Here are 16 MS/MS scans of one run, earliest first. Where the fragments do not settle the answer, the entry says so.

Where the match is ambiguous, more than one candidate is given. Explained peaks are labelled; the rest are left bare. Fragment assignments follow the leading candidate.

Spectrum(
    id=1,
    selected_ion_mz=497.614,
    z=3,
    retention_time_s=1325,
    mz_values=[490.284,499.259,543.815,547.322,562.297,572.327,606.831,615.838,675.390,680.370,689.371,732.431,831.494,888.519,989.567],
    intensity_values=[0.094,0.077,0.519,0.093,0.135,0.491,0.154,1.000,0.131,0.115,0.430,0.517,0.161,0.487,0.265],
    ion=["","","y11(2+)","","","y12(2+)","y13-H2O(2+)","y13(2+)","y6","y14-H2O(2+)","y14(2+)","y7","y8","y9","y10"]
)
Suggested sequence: IFSGPTGVGKSELAK (confidence 99%)
Precursor neutral mass: 1489.820 Da
Peptide ends: one end was not made by the enzyme

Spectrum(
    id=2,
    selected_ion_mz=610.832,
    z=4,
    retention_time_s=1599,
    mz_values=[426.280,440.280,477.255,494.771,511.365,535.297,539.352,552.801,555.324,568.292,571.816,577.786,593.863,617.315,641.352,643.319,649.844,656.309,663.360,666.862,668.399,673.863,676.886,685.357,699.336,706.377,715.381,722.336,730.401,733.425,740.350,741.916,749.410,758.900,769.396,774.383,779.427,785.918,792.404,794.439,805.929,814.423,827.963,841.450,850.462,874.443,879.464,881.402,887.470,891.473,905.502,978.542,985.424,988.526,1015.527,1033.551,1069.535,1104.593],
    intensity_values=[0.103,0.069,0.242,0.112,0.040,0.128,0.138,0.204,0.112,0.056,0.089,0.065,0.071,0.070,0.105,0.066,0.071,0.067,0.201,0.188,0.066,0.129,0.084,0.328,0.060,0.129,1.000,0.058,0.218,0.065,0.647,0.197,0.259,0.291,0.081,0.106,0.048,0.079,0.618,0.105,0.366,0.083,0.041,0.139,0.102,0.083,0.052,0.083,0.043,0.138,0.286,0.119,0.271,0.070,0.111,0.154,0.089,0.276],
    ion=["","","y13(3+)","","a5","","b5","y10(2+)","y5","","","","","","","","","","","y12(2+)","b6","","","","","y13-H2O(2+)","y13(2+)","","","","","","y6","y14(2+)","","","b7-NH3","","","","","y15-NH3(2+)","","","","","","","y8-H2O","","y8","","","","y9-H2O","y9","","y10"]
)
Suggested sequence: VLVNIEQQSPDIAQGVH(cam)GHLTK (confidence 25%) or VLVNIEQQSPDIAQGVHGH(cam)LTK (confidence 10%)
The site of the modification is ambiguous.
Precursor neutral mass: 2439.299 Da

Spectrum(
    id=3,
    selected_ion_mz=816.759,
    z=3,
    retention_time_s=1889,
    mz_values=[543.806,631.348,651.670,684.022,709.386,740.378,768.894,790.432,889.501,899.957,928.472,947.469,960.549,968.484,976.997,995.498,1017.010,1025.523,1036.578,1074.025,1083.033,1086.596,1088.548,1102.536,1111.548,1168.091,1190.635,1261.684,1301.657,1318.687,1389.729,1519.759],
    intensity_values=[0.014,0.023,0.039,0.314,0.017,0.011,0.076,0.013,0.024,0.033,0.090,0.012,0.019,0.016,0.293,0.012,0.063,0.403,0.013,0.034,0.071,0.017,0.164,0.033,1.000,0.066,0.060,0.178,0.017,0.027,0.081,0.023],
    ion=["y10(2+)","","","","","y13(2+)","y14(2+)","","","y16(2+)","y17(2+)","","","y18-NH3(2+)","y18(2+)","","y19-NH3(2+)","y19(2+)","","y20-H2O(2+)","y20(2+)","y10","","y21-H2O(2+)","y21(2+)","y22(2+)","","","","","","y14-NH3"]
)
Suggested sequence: LIGS(fo)PPGYVGYTEGGQLTEAVRR (confidence 40%)
Precursor neutral mass: 2447.255 Da

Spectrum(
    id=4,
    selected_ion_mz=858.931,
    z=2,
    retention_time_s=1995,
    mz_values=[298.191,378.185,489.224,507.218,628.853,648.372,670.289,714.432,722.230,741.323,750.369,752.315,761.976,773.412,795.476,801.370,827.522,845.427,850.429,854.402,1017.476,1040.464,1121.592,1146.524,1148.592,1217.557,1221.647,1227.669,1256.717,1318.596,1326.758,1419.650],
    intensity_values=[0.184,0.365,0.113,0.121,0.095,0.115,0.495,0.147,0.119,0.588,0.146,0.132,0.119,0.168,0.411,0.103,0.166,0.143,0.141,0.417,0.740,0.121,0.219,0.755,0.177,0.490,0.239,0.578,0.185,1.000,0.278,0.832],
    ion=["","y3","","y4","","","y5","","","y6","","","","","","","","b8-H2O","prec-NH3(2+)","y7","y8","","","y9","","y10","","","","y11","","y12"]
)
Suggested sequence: IALTTAEYLAYEC(pam)GK (confidence 75%)
Precursor neutral mass: 1715.847 Da

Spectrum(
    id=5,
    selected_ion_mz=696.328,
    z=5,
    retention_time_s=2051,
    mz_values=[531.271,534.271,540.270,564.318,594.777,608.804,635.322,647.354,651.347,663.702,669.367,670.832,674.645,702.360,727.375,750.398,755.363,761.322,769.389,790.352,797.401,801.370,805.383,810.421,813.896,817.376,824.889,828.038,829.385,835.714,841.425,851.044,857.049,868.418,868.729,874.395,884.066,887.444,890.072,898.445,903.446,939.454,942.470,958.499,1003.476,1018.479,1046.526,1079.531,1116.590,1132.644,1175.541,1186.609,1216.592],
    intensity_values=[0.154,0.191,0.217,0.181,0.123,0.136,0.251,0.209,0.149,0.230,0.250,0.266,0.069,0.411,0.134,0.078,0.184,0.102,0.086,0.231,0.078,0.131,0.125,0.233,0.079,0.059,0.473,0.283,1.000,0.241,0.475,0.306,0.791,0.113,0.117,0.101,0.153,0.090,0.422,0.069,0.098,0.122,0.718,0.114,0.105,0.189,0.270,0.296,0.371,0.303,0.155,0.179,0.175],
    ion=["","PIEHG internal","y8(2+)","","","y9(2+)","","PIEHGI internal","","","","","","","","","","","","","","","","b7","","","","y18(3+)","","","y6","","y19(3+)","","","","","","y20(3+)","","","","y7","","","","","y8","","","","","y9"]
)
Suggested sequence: YPIEHGIVSNW(diox)DDM(ox)EKIWHHTFYNELR (confidence 20%) or YPIEHGIVSNWDDM(ox)EKIW(diox)HHTFYNELR (confidence 20%)
The site of the modification is ambiguous.
Precursor neutral mass: 3476.604 Da

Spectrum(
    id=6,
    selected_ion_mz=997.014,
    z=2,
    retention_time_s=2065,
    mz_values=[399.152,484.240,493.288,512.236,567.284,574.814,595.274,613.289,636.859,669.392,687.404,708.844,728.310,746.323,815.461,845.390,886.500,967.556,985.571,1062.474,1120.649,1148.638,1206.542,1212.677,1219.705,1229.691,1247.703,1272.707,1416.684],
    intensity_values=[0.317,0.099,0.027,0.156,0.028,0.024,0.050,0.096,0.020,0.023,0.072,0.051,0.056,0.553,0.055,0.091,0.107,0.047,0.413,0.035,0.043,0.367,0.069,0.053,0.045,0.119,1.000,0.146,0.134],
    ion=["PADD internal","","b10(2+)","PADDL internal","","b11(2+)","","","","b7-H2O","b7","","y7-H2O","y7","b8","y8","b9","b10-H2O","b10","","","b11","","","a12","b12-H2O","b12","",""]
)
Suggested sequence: KGSITSIQAVYVPADDLTD (confidence 90%)
Precursor neutral mass: 1992.013 Da
Peptide ends: one end was not made by the enzyme

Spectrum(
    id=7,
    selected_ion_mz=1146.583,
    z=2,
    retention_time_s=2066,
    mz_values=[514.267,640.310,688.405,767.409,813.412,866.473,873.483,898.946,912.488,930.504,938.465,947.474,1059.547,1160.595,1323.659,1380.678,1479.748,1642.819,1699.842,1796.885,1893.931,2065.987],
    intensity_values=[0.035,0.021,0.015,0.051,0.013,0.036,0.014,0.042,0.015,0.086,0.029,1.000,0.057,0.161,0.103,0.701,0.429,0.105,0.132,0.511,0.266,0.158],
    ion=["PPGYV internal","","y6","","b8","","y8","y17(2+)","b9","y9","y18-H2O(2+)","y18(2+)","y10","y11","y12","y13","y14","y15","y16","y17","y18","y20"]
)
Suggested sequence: LIGS(fo)PPGYVGYTEGGQLTEAVR (confidence 85%)
Precursor neutral mass: 2291.151 Da

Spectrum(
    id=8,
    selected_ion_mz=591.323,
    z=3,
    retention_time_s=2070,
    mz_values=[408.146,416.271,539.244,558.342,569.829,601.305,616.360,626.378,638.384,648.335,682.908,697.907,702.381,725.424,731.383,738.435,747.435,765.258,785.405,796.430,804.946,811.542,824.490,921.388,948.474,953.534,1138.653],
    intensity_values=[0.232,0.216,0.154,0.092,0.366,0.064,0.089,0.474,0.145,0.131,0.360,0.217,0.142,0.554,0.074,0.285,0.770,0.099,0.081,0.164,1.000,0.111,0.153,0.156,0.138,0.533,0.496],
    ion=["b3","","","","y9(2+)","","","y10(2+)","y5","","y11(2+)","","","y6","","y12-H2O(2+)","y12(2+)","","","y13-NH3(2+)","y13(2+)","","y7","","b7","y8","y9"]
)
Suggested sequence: YDEIIK(cam)EVSSYLKK (confidence 75%)
Precursor neutral mass: 1770.947 Da

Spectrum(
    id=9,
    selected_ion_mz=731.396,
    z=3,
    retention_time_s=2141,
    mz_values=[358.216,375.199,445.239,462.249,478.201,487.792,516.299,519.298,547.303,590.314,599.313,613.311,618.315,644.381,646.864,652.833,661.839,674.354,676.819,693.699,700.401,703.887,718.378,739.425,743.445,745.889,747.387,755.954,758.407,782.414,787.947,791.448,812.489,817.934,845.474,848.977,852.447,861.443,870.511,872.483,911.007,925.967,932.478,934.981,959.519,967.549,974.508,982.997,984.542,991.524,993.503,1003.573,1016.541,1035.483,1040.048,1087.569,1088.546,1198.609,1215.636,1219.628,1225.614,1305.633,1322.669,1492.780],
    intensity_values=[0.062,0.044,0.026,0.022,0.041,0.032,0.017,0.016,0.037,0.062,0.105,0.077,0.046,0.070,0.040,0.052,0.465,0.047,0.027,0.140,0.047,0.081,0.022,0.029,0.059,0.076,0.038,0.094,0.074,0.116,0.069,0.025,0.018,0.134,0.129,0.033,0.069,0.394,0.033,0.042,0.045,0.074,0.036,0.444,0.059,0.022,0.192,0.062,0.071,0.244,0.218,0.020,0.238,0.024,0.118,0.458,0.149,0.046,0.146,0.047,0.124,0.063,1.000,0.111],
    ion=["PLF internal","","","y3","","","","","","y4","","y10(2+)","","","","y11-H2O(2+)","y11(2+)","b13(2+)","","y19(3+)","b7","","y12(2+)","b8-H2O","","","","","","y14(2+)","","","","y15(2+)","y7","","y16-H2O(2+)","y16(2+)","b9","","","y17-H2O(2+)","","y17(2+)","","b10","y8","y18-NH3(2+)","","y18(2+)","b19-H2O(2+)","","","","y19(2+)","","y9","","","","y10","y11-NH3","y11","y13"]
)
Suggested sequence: IPLFSAAGLPHNEIAAQIC(cam)R(me) (confidence 85%)
Precursor neutral mass: 2191.166 Da

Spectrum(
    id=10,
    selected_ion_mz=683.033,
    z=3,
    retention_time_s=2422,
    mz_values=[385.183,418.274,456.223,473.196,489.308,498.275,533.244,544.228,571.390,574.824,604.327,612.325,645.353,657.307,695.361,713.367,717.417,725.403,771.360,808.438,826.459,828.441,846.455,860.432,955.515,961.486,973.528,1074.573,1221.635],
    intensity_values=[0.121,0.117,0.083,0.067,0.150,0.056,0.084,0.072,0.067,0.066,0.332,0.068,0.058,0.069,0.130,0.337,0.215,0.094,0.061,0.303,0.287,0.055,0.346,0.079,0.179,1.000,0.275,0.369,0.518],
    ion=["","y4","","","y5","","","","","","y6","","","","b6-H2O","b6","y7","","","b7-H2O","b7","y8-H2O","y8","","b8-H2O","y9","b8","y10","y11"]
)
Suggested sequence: EK(me)APC(cam)IIFIDEIDAIGTK (confidence 50%) or E(me)KAPC(cam)IIFIDEIDAIGTK (confidence 40%)
The site of the modification is ambiguous.
Precursor neutral mass: 2046.077 Da

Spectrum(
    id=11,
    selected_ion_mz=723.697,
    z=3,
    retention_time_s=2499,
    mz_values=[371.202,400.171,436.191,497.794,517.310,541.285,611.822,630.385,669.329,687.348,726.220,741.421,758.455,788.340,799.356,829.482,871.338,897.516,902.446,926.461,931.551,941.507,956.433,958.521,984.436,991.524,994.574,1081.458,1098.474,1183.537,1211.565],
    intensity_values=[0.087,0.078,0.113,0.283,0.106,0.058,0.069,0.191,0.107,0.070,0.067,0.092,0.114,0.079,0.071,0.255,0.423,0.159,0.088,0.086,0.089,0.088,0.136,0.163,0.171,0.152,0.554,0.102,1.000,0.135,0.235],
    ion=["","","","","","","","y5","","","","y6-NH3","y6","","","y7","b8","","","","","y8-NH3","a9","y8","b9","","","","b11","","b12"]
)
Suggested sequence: APLESYADIGGLEAQIQEIK with an aluminium ion in place of three protons (+23.958 Da); the site is not settled (confidence 40%)
Precursor neutral mass: 2168.069 Da

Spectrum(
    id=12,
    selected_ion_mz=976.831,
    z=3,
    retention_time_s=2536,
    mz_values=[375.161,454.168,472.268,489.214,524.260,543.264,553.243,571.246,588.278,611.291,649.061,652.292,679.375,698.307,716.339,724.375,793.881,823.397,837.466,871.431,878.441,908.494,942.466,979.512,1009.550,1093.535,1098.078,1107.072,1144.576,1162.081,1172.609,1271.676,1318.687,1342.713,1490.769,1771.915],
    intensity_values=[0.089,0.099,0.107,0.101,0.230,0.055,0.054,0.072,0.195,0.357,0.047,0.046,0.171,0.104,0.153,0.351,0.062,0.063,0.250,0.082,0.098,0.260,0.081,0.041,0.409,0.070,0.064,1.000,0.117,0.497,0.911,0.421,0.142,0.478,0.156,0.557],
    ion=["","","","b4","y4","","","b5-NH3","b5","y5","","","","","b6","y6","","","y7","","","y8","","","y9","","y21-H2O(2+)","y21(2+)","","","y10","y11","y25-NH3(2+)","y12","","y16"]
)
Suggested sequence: W(diox)GVNVQPLSGSPANFAVYTAILSPHDR (confidence 85%)
Precursor neutral mass: 2927.471 Da

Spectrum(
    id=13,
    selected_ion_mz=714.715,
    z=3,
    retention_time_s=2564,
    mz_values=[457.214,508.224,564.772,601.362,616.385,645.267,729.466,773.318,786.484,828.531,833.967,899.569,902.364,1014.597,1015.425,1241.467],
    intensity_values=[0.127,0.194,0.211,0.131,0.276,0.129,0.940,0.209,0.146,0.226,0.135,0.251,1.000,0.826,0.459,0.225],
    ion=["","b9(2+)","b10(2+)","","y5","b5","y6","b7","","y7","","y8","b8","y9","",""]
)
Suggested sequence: (cam)-GHYTEGAELIDAVLDVVRK (confidence 35%) or GHYTE(cam)GAELIDAVLDVVRK (confidence 15%) or GH(cam)YTEGAELIDAVLDVVRK (confidence 15%)
The site of the modification is ambiguous.
Precursor neutral mass: 2141.123 Da

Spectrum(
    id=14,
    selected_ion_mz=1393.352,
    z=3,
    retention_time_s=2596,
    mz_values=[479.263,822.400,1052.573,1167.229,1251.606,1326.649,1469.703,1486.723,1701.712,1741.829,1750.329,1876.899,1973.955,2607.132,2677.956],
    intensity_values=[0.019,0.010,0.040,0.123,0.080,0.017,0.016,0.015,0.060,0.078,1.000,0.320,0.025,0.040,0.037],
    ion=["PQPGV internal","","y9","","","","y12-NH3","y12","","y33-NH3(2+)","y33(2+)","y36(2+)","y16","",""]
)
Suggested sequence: VTPQPGVPPEEAGAAVAAESSTGTWTTVW(diox)TDGLTSLDRYK (confidence 35%)
Precursor neutral mass: 4177.034 Da

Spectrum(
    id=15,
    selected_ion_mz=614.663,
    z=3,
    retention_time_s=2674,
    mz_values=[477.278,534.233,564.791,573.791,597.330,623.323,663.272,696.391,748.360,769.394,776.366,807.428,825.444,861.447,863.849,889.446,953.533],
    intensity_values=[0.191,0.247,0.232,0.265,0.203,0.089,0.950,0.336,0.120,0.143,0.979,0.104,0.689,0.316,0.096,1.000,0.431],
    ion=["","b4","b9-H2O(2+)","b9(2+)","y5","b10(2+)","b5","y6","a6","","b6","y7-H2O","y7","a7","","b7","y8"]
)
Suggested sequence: (fo)-ARYDEIIKEVSSYLK (confidence 85%)
Precursor neutral mass: 1840.967 Da

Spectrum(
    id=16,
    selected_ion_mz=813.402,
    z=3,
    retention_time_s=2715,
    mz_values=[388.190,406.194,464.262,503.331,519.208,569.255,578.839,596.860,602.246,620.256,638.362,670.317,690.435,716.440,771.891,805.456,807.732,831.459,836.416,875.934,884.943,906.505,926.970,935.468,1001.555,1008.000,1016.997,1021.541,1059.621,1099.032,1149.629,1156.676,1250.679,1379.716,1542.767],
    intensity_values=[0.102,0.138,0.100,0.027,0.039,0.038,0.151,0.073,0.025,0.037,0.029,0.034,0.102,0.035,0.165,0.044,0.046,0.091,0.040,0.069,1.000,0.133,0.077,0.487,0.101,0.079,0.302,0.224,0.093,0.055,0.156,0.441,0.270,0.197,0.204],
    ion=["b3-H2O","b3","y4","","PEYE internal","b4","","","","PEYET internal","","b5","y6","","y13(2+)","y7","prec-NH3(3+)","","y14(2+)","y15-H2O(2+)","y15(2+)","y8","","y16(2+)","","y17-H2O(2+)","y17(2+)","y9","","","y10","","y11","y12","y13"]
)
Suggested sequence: (fo)-LTYYTPEYETKDTDILAAFR (confidence 60%) or LT(fo)YYTPEYETKDTDILAAFR (confidence 25%)
The site of the modification is ambiguous.
Precursor neutral mass: 2437.184 Da

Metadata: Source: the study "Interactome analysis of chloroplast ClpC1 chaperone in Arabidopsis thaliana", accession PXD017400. Source species: Arabidopsis thaliana. In vivo substrate trapping of the chloroplast chaperone CLPC1 in Arabidopsis thaliana. Rosette leaf extracts from plants expressing STREPII-tagged CLPC1 wild type or a Walker B trap mutant were affinity purified and analysed by gel-slice LC-MS/MS to find enriched interactors. Sample conditions: material: rosette leaf, StrepTactin affinity eluate. Proteins were proteolysed with trypsin. The peptides were measured on Q Exactive.